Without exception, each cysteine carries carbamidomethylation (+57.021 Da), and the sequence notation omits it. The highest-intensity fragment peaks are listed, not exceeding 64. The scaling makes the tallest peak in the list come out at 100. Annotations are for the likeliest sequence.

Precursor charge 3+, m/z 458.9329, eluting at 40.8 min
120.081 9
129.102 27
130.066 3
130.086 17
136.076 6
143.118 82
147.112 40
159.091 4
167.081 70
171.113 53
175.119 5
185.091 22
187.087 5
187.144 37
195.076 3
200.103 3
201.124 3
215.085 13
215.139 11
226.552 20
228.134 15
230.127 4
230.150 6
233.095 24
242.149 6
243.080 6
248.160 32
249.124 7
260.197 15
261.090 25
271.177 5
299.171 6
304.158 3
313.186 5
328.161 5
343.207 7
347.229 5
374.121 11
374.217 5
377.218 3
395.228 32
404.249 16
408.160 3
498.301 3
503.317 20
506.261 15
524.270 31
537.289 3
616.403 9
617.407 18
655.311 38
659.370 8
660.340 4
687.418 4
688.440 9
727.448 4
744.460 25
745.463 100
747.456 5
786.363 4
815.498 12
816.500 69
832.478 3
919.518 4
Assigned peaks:
129.10	y1-H2O+
130.09	y1-NH3+
147.11	y1+
187.14	a2+
215.14	b2+
260.20	y2+
503.32	y4+
832.48	y7+
919.52	y8+
ID: TLVAASTVEKDIK
Posterior probability: 90%
Modifications: none | Chemical formula: C60H107N15O21 | Theoretical neutral mass: 1373.7766 Da | Precursor mass error: +0.2 ppm | Cleavages seen: 6 of 12 | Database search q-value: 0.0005 | From protein: Large ribosomal subunit protein uL18 (rplR, H9UD81) | Protein positions: 52-64
Likely co-fragmented peptide: VAGAIVGSLK [z=2] - b2+ 171.11, b3+ 228.13, b4+ 299.17, y3+ 347.23, y4+ 404.25, y6+ 616.40, y8+ 744.46, y9+ 815.50

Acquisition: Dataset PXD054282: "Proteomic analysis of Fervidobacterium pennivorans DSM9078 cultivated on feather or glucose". This sample is of Fervidobacterium pennivorans DSM 9078 origin. Recorded for this sample: strain: DSM 9078; genome: CP003260. Digestion was done with trypsin. The mass spectrometer was Orbitrap Exploris 480.